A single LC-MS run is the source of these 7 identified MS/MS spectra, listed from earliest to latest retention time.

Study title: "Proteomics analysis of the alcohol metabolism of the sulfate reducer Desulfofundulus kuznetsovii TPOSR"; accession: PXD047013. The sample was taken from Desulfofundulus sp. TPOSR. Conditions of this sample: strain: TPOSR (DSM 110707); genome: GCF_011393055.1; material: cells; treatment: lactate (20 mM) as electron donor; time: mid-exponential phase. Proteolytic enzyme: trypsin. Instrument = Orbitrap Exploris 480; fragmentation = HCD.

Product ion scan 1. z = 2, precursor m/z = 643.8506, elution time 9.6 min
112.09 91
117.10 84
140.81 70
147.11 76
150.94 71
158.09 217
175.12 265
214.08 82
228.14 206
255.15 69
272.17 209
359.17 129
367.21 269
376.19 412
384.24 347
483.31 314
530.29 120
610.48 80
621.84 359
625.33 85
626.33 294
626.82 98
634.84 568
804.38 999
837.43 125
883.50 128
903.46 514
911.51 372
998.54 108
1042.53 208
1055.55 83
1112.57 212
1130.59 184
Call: VQRVPTTESGGR
How sure: 0.99
Mods: none
Precursor neutral mass: 1285.687 Da
Order not fixed by the main ion series: V1-Q2, P5-E8
Fragment matches:
| m/z | ion |
|---|---|
| 175.12 | y1 |
| 376.19 | y4 |
| 804.38 | y8 |
| 903.46 | y9 |
| 530.29 | y10^2+ |
| 228.14 | b2 |
| 384.24 | b3 |
| 483.31 | b4 |
| 911.51 | b8 |
| 998.54 | b9 |
| 1055.55 | b10 |
| 1112.57 | b11 |
| 158.09 | y1-NH3 |
| 359.17 | y4-NH3 |
| 1042.53 | y10-NH3 |
| 367.21 | b3-NH3 |
| 883.50 | a8 |
| 634.84 | parent-H2O^2+ |
| 112.09 | Imm-R-NH3 |

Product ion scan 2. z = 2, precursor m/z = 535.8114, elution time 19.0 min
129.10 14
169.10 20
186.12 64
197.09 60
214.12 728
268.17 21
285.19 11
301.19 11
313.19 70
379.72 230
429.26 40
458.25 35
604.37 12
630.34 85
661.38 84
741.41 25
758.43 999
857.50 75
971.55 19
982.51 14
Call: VNVPGFRPGK
How sure: 0.99
Mods: none
Precursor neutral mass: 1069.608 Da
Order not fixed by the main ion series: F6-R7, P8-K10
Fragment matches:
| m/z | ion |
|---|---|
| 301.19 | y3 |
| 604.37 | y5 |
| 661.38 | y6 |
| 758.43 | y7 |
| 379.72 | y7^2+ |
| 857.50 | y8 |
| 429.26 | y8^2+ |
| 971.55 | y9 |
| 214.12 | b2 |
| 313.19 | b3 |
| 129.10 | y1-H2O |
| 741.41 | y7-NH3 |
| 197.09 | b2-NH3 |
| 186.12 | a2 |
| 285.19 | a3 |
| 458.25 | internal PGFR |

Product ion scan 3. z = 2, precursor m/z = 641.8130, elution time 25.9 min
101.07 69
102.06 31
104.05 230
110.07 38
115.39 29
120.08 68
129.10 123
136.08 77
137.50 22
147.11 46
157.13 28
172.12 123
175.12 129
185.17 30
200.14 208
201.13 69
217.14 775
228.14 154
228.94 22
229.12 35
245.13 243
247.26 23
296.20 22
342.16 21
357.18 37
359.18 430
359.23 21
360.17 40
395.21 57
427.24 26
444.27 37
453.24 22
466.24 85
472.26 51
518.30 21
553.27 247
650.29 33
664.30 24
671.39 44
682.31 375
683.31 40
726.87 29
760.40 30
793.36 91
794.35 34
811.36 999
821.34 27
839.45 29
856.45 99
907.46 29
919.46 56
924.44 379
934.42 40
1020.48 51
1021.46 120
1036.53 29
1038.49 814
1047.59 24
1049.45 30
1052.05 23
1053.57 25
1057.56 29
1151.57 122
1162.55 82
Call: MLNIEESAGYR
How sure: 0.99
Mods: none
Precursor neutral mass: 1281.611 Da
Order not fixed by the main ion series: G9-Y10
Fragment matches:
| m/z | ion |
|---|---|
| 175.12 | y1 |
| 395.21 | y3 |
| 466.24 | y4 |
| 553.27 | y5 |
| 682.31 | y6 |
| 811.36 | y7 |
| 924.44 | y8 |
| 1038.49 | y9 |
| 1151.57 | y10 |
| 245.13 | b2 |
| 359.18 | b3 |
| 472.26 | b4 |
| 664.30 | y6-H2O |
| 793.36 | y7-H2O |
| 1020.48 | y9-H2O |
| 1021.46 | y9-NH3 |
| 217.14 | a2 |
| 200.14 | internal LN-CO |
| 228.14 | internal LN |
| 357.18 | internal NIE |
| 102.06 | Imm-E |
| 104.05 | Imm-M |
| 136.08 | Imm-Y |

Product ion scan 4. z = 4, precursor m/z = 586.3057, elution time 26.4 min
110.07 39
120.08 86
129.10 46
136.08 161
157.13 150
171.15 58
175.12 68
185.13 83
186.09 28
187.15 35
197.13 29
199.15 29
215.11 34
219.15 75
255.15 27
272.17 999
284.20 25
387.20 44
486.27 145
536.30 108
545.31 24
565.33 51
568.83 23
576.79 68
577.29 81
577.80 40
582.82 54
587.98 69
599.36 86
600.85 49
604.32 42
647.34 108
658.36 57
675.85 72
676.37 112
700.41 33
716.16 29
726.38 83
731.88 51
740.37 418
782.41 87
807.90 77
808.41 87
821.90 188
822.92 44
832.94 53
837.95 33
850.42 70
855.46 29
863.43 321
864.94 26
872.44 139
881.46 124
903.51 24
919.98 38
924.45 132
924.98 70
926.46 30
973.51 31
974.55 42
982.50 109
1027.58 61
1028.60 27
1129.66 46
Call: GQLRPVGFTAHEGEYTIVDPR
How sure: 0.99
Mods: none
Precursor neutral mass: 2341.194 Da
Order not fixed by the main ion series: G1-Q2, L3-A10
Fragment matches:
| m/z | ion |
|---|---|
| 175.12 | y1 |
| 272.17 | y2 |
| 387.20 | y3 |
| 486.27 | y4 |
| 599.36 | y5 |
| 700.41 | y6 |
| 186.09 | b2 |
| 1027.58 | b10 |
| 582.82 | b11^2+ |
| 647.34 | b12^2+ |
| 675.85 | b13^2+ |
| 740.37 | b14^2+ |
| 821.90 | b15^2+ |
| 872.44 | b16^2+ |
| 255.15 | y2-NH3 |
| 863.43 | b16-H2O^2+ |
| 919.98 | b17-H2O^2+ |
| 197.13 | internal PV |
| 215.11 | internal VD |
| 110.07 | Imm-H |
| 120.08 | Imm-F |
| 136.08 | Imm-Y |

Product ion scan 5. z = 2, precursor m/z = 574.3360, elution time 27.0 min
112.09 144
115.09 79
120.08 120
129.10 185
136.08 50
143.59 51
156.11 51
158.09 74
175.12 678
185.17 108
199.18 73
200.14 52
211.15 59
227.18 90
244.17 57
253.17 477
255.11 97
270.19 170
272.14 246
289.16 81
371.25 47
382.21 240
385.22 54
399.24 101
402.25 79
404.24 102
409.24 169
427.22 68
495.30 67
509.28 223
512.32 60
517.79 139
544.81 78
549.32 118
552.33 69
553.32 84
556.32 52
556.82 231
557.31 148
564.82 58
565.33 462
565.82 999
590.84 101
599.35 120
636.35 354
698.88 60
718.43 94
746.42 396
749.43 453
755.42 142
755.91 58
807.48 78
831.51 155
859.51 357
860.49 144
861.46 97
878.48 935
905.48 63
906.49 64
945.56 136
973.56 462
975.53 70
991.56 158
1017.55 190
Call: LRELSFLNR
How sure: 0.99
Mods: none
Precursor neutral mass: 1146.657 Da
Order not fixed by the main ion series: none
Fragment matches:
| m/z | ion |
|---|---|
| 175.12 | y1 |
| 289.16 | y2 |
| 402.25 | y3 |
| 549.32 | y4 |
| 636.35 | y5 |
| 749.43 | y6 |
| 878.48 | y7 |
| 517.79 | y8^2+ |
| 270.19 | b2 |
| 399.24 | b3 |
| 512.32 | b4 |
| 599.35 | b5 |
| 746.42 | b6 |
| 859.51 | b7 |
| 973.56 | b8 |
| 158.09 | y1-NH3 |
| 272.14 | y2-NH3 |
| 385.22 | y3-NH3 |
| 1017.55 | y8-NH3 |
| 509.28 | y8-NH3^2+ |
| 253.17 | b2-NH3 |
| 382.21 | b3-NH3 |
| 495.30 | b4-NH3 |
| 371.25 | a3 |
| 718.43 | a6 |
| 945.56 | a8 |
| 565.33 | parent-H2O^2+ |
| 565.82 | parent-NH3^2+ |
| 112.09 | Imm-R-NH3 |
| 120.08 | Imm-F |

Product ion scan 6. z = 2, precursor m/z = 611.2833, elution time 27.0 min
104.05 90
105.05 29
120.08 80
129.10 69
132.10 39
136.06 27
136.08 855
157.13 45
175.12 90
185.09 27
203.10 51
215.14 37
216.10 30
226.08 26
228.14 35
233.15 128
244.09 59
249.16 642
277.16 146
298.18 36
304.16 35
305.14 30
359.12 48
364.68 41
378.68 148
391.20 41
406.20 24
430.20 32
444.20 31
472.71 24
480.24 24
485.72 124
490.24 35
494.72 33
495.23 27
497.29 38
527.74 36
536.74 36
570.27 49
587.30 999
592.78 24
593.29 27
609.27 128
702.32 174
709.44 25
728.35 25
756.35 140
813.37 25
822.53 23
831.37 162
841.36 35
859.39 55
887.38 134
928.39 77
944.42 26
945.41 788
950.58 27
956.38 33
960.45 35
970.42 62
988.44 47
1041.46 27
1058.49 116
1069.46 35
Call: YLNEDPWER
How sure: 0.99
Mods: none
Precursor neutral mass: 1220.552 Da
Order not fixed by the main ion series: none
Fragment matches:
| m/z | ion |
|---|---|
| 175.12 | y1 |
| 304.16 | y2 |
| 490.24 | y3 |
| 587.30 | y4 |
| 702.32 | y5 |
| 831.37 | y6 |
| 945.41 | y7 |
| 1058.49 | y8 |
| 277.16 | b2 |
| 391.20 | b3 |
| 570.27 | y4-NH3 |
| 928.39 | y7-NH3 |
| 1041.46 | y8-NH3 |
| 249.16 | a2 |
| 216.10 | internal NE-CO |
| 226.08 | internal NE-H2O |
| 228.14 | internal LN |
| 244.09 | internal NE |
| 359.12 | internal NED |
| 136.08 | Imm-Y |

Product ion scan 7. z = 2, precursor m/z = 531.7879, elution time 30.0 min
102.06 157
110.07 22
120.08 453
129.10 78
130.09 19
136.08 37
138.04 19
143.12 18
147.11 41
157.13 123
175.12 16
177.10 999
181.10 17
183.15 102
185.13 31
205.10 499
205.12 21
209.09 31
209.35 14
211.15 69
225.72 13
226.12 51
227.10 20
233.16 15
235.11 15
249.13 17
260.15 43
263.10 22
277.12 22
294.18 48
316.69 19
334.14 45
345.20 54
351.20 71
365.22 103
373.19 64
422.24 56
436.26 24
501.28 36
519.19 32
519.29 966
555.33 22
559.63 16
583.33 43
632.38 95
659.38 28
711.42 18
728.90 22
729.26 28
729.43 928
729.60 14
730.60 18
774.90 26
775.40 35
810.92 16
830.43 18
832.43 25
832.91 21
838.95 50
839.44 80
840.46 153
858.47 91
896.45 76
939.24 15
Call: GFEPLPAGFK
How sure: 0.99
Mods: none
Precursor neutral mass: 1061.561 Da
Order not fixed by the main ion series: G1-F2
Fragment matches:
| m/z | ion |
|---|---|
| 147.11 | y1 |
| 294.18 | y2 |
| 351.20 | y3 |
| 422.24 | y4 |
| 519.29 | y5 |
| 260.15 | y5^2+ |
| 632.38 | y6 |
| 316.69 | y6^2+ |
| 729.43 | y7 |
| 365.22 | y7^2+ |
| 858.47 | y8 |
| 205.10 | b2 |
| 334.14 | b3 |
| 129.10 | y1-H2O |
| 130.09 | y1-NH3 |
| 840.46 | y8-H2O |
| 177.10 | a2 |
| 183.15 | internal PL-CO |
| 209.09 | internal EP-H2O |
| 211.15 | internal PL |
| 226.12 | internal PAG |
| 227.10 | internal EP |
| 249.13 | internal FE-CO |
| 277.12 | internal FE |
| 373.19 | internal PAGF |
| 436.26 | internal PLPAG |
| 583.33 | internal PLPAGF |
| 102.06 | Imm-E |
| 120.08 | Imm-F |